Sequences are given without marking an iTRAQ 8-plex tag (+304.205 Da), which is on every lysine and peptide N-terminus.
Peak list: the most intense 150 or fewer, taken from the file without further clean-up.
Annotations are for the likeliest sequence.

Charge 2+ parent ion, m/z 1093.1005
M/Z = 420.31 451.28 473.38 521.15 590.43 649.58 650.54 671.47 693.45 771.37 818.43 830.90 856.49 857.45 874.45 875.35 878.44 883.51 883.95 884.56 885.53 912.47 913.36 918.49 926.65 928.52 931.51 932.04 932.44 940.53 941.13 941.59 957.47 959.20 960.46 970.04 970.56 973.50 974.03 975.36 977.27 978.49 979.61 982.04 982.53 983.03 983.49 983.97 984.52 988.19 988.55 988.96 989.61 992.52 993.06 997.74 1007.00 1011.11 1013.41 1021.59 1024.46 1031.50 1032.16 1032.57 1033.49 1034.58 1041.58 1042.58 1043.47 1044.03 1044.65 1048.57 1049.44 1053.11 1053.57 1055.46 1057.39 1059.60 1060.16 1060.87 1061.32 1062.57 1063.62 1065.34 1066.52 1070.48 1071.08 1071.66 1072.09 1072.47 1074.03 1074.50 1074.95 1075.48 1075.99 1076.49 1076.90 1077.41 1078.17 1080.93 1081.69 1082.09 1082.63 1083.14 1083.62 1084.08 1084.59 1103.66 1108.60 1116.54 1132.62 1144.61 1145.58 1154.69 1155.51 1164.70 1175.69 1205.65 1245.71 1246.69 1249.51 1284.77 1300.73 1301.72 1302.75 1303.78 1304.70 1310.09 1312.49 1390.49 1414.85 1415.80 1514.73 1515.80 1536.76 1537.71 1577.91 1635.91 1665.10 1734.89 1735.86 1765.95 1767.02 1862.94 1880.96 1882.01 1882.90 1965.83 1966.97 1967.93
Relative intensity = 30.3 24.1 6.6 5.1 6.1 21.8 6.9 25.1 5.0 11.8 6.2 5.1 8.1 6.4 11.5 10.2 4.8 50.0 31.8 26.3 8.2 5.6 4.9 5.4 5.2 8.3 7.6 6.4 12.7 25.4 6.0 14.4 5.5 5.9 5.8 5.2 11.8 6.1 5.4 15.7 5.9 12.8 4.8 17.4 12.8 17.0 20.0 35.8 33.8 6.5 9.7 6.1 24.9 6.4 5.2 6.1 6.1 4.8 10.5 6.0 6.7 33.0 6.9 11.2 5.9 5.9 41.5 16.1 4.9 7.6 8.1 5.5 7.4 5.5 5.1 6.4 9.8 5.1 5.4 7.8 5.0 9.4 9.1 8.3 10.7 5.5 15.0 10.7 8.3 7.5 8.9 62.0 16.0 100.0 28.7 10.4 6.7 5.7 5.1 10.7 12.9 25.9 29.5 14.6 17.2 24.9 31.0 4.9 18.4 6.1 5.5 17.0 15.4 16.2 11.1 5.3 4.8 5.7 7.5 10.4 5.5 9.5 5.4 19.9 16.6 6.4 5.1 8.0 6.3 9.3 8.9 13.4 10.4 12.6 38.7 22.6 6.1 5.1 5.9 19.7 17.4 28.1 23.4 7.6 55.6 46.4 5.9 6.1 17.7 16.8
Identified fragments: 883.51 = y5, 1041.58 = y7, 1536.76 = b11, 1031.50 = b6, 883.95 = y13^2, 420.31 = b1, 1765.95 = y13, 940.53 = y6, 1084.08 = parent-H2O^2, 451.28 = y1, 1767.02 = y13 13C, 1537.71 = b11 13C, 649.58 = y3, 1301.72 = y9, 1734.89 = b13, 1735.86 = b13 13C, 1144.61 = b7, 1154.69 = y8, 1042.58 = y7 13C, 1145.58 = b7 13C, 771.37 = b4, 1155.51 = y8 13C, 1414.85 = y10, 856.49 = a5, 1245.71 = b8, 650.54 = y3 13C, 1024.46 = y7-NH3, 590.43 = b3-H2O, 1577.91 = y11, 1635.91 = b12
Peptide call: DTSYLFITGPDVVK with a sodium ion in place of a proton (+21.982 Da) (unlocalised) (90%)
Neutral mass: 2184.186 Da

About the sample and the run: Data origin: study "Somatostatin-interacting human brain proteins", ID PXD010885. Derived from Homo sapiens. The digest was prepared with trypsin. Instrument = Orbitrap Fusion ETD; fragmentation = CID. MS2 resolution: low (0.5 m/z tolerance).